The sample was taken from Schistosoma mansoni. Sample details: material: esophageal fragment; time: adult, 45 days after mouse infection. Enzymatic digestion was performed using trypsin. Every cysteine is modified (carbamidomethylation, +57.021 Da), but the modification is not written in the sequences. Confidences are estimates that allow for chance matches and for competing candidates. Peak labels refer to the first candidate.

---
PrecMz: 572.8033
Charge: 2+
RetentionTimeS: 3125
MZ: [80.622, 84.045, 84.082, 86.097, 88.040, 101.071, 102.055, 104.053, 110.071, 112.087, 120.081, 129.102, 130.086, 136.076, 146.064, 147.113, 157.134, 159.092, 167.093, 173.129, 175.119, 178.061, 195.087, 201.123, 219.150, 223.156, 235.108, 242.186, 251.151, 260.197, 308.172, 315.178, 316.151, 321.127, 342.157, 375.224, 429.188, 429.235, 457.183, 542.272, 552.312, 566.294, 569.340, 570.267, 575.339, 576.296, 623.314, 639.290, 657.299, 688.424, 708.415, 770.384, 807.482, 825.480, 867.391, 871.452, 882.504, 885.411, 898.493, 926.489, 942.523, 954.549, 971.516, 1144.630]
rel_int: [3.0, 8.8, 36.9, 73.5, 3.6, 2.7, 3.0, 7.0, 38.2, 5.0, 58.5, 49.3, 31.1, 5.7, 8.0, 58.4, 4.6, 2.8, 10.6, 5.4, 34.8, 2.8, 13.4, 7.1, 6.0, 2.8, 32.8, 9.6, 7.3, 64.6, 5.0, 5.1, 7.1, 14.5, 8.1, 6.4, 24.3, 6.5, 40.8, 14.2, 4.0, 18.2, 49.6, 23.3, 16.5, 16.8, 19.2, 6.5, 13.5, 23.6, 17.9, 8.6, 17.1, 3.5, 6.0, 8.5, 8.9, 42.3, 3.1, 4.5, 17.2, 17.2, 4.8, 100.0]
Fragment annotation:
147.113: y1
260.197: y2
375.224: y3
575.339: y5
688.424: y6
825.480: y7
882.504: y8
457.183: b4
570.267: b5
657.299: b6
770.384: b7
885.411: b8
129.102: y1-H2O
130.086: y1-NH3
242.186: y2-H2O
639.290: b6-H2O
88.040: a1
235.108: a2
429.188: a4
542.272: a5
167.093: internal-GH-CO
173.129: internal-LS-CO
195.087: internal-GH
201.123: internal-LS
223.156: internal-HL-CO
251.151: internal-HL
308.172: internal-GHL
316.151: internal-SLD
342.157: internal-FGH
429.235: internal-LSLD
84.082: K-NH3 immonium
86.097: L/I immonium
110.071: H immonium
120.081: F immonium
Shortlist:
1) DFGHLSLDIK | 0.99
Mods: none; Chemical formula: C52H81N13O16; Backbone bonds with an ion: 8 of 9; Protein's organism: Schistosoma mansoni; Measured neutral mass: 1143.592 Da